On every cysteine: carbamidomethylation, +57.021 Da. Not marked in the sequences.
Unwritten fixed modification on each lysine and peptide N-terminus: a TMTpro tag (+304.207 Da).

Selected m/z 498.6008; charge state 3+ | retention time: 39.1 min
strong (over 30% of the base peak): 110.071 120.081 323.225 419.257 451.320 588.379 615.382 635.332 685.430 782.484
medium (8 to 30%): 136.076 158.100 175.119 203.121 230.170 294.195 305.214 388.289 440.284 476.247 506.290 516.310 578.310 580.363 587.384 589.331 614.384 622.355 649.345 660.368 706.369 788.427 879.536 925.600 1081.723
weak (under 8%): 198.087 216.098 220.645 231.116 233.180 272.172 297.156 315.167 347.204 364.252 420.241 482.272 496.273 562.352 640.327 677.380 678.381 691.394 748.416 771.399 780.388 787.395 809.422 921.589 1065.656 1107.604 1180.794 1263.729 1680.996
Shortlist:
1) SNEAQAIETAR, 90%
PTMs: only the fixed ones
Calculated mass: 1492.7806 Da
Precursor error: -0.0 ppm
Explained intensity: 17%
Bonds covered: 8 of 10
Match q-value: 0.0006
Order not shown by the fragments: S1-N2, T9-A10
Marked peaks: y1 +R at 175.119; y3 +TA at 347.204; y4 +E at 476.247; y5 +I at 589.331; y6 +A at 660.368; y7 +Q at 788.427; b2 +SN at 506.290; b3 +E at 635.332; b4 +A at 706.369; y7-17 at 771.399; a1 at 364.252; cleaved tag at 305.214

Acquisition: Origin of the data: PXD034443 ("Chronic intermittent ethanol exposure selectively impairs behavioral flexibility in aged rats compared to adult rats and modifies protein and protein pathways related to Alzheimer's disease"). The sample under study is from Rattus norvegicus. Digestion was done with trypsin. The instrument was Q Exactive HF.